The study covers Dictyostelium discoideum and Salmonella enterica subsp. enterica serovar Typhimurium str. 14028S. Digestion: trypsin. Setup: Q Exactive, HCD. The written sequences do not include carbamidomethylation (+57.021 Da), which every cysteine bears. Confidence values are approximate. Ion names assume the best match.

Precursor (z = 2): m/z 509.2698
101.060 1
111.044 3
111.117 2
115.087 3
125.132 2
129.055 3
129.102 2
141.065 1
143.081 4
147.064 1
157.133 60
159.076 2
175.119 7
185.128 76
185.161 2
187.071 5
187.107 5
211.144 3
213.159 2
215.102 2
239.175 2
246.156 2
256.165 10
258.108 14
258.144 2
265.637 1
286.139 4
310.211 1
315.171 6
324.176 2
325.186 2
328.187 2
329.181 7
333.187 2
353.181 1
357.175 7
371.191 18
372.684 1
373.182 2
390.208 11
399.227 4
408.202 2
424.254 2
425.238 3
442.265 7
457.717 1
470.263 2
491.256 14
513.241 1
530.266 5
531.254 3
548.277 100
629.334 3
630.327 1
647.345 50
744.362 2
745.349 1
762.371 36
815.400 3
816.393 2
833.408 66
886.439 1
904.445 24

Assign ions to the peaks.
175.119 y1 | 246.156 y2 | 333.187 y3 | 390.208 y4 | 491.256 y5 | 548.277 y6 | 647.345 y7 | 324.176 y7++ | 762.371 y8 | 833.408 y9 | 904.445 y10 | 185.128 b2 | 256.165 b3 | 371.191 b4 | 470.263 b5 | 373.182 y4-NH3 | 530.266 y6-H2O | 531.254 y6-NH3 | 265.637 y6-H2O++ | 629.334 y7-H2O | 315.171 y7-H2O++ | 744.362 y8-H2O | 745.349 y8-NH3 | 372.684 y8-H2O++ | 815.400 y9-H2O | 408.202 y9-H2O++ | 886.439 y10-H2O | 353.181 b4-H2O | 157.133 a2 | 442.265 a5 | 115.087 internal-AA-CO | 141.065 internal-GT-H2O | 143.081 internal-AA | 159.076 internal-GT | 187.071 internal-AD | 187.107 internal-DV-CO | 215.102 internal-DV | 258.108 internal-AAD | 258.144 internal-VGT | 286.139 internal-ADV | 357.175 internal-AADV

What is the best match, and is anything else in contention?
{"LAADVGTGSAR": "high"}

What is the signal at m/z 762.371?
Peak m/z 762.371 -> y8: the last 8 residues (DVGTGSAR), charge 1+.